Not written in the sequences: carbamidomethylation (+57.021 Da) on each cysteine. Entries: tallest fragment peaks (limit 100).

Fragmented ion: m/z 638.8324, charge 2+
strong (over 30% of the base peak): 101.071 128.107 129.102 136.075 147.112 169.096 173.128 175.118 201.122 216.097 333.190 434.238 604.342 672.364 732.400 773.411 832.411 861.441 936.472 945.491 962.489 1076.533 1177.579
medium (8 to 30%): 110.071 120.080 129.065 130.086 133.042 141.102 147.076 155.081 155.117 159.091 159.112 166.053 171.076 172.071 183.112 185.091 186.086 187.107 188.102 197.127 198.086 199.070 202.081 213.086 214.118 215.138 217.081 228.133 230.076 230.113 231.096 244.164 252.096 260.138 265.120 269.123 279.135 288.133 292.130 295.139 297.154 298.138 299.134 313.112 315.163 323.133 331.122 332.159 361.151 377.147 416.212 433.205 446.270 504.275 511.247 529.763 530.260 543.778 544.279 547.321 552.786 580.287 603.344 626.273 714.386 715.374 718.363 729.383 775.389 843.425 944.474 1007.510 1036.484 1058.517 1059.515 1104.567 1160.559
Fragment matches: a2 (173.13); y9 (1076.53); y3 (434.24); y8 (962.49); b2 (201.12); y5 (604.34); y6 (732.40); y7 (861.44); y1-H2O (129.10); y1 (147.11); y2 (333.19); y10 (1177.58); imm. Q (101.07); y6-NH3 (715.37); b2-H2O (183.11); y9-NH3 (1059.52); b3 (315.16); y10-H2O^2+ (580.29); b4 (416.21); y1-NH3 (130.09); b3-H2O (297.15); imm. W (159.09); y9-NH3^2+ (530.26); y9-H2O^2+ (529.76); y10-NH3 (1160.56); y4 (547.32); y9-H2O (1058.52); y6-H2O (714.39); b3-NH3 (298.14)
Assignment: VTNTEQGITWK
Confidence: confident
Mods: none
Calculated monoisotopic mass: 1275.6459 Da
Precursor error: +3.4 ppm
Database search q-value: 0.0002
Measured neutral mass: 1275.650 Da
Peptide ends: one end was not made by the enzyme

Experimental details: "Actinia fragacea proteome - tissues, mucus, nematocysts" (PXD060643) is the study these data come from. The biological source of the sample is Actinia fragacea. Conditions of this sample: extract: SDT buffer protein extract, trypsin digest. The protease used was trypsin. MS/MS acquired on Q Exactive HF.